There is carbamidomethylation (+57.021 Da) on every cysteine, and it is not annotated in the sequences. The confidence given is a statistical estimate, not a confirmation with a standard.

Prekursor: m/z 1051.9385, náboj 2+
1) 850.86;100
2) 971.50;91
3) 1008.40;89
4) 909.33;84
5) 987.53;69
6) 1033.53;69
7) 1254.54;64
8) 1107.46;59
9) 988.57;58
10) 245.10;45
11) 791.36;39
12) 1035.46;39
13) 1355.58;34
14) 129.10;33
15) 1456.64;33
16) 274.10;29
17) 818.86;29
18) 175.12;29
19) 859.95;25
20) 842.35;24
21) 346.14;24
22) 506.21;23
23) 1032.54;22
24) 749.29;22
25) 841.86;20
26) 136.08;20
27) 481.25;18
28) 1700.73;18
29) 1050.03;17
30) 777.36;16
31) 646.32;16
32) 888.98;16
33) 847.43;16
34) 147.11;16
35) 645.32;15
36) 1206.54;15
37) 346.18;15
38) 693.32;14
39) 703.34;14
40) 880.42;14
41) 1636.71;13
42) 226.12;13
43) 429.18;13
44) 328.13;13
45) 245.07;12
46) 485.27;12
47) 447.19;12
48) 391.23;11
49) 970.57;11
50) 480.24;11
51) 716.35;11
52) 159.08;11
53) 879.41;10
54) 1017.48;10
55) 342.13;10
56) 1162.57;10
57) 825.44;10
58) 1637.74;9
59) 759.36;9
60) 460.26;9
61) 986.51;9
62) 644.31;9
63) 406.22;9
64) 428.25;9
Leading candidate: SADEPM(ox)TTFVVCNECGNR
Estimated probability: 99%
Modified residues: oxidation on M6; Elemental formula: C83H131N25O33S3; Precursor mass error: +5.8 ppm; Bonds covered: 13 of 17; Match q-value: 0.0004; Organism: Homo sapiens
Matched peaks: 159.08 = b2, 175.12 = y1, 274.10 = b3, 328.13 = internal PM(ox)T-18, 342.13 = internal DEP, 346.14 = internal PM(ox)T, 346.18 = y3, 447.19 = internal PM(ox)TT, 506.21 = y4, 693.32 = internal PM(ox)TTFV, 749.29 = y6, 818.86 = y14-64^2, 841.86 = y14-18^2, 842.35 = y14-17^2, 850.86 = y14^2, 909.33 = y7, 1008.40 = y8, 1107.46 = y9, 1254.54 = y10, 1355.58 = y11, 1456.64 = y12, 1636.71 = y14-64, 1700.73 = y14

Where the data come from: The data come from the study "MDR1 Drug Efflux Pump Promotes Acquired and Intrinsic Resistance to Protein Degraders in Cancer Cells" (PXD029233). The biological material was derived from Homo sapiens. Recorded for this sample: strain: SUM159; material: cancer cells; resistance: MZ1-resistant; extract: total proteome. The protease used was trypsin. How were the ions fragmented? By HCD.